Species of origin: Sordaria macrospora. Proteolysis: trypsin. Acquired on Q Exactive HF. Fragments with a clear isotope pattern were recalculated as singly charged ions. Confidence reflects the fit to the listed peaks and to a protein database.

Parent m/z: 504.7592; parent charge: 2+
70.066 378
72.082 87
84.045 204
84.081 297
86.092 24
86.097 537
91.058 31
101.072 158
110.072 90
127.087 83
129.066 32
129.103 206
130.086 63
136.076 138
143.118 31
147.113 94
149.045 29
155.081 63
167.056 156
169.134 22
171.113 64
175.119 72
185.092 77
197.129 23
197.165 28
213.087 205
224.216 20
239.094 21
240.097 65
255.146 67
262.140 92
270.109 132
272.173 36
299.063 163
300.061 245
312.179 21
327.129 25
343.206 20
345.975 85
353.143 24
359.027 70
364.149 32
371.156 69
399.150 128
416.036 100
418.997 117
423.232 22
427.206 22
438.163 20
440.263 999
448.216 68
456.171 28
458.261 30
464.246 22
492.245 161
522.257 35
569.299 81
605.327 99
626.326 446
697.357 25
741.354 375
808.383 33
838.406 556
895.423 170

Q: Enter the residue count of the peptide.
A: 10 residues long.

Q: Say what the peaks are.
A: 70.066 is imm(P); 84.045 is imm(E-H2O); 86.097 is imm(L/I); 127.087 is int(GP-CO); 143.118 is a2; 155.081 is int(GP); 171.113 is b2; 175.119 is y1; 185.092 is int(PD-CO); 213.087 is int(PD); 255.146 is y2-NH3; 270.109 is int(GPD); 272.173 is y2; 327.129 is int(GPDG); 343.206 is y3; 399.150 is int(PDGE); 423.232 is y4-NH3; 440.263 is y4; 448.216 is y9^2+; 569.299 is y5; 626.326 is y6; 741.354 is y7; 838.406 is y8; 895.423 is y9

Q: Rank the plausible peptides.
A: LGPDGEPAPR - very strong

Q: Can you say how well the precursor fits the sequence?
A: Against the calculated m/z of 504.7591, the error is +0.2 ppm.

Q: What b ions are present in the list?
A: b2.

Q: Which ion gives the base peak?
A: mz=440.263; ion=y4; description=the last 4 residues (PAPR), charge 1+

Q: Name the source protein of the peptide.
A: K Homology domain-containing protein (SMACR_00067, A0A8S8ZHL5), residues 31 to 40.